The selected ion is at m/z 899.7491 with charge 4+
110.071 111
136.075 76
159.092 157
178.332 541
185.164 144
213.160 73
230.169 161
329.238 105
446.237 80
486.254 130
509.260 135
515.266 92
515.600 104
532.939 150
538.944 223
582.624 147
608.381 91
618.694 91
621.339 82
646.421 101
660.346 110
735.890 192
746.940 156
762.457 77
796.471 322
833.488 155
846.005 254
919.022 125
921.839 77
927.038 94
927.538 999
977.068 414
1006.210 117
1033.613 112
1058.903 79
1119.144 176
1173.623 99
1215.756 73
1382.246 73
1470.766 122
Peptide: LVEGILHAPDAGWGNLVYVVNYPK(tmt)DNK(tmt)R 90%
PTMs: a TMT 6/10/11-plex tag on K24 and a TMT 6/10/11-plex tag on K27
Molecular formula: C160[13C]8H261N41[15N]2O44
Calculated mass: 3594.9717 Da
Explained intensity: 62%
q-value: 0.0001
Protein: TAR DNA-binding protein 43 (TARDBP, Q13148)
Precursor neutral mass: 3594.967 Da
Order not fixed by the main ion series: L1-V2, E3-H7, P9-G12, G14-N15, N21-Y22, P23-D25, N26-R28
What each peak is: immonium H 110.071, immonium Y 136.075, immonium W 159.092, a2 185.164, b2 213.160, tag ion 230.169, y6++ 608.381, y11+++ 618.694, y3 646.421, y8++ 746.940, b7 762.457, y9++ 796.471, b8 833.488, y10++ 846.005, y11-NH3++ 919.022, y20+++ 921.839, y11++ 927.538, y12++ 977.068, y13++ 1033.613, y15++ 1119.144, b12 1173.623, y6 1215.756, y20++ 1382.246

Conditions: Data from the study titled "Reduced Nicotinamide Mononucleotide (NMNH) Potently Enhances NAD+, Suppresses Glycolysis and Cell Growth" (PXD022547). The sample was taken from Homo sapiens. Experimental condition: material: cultured cells. Enzyme used for proteolysis: trypsin. Acquisition details: instrument Orbitrap Fusion Lumos, fragmentation HCD.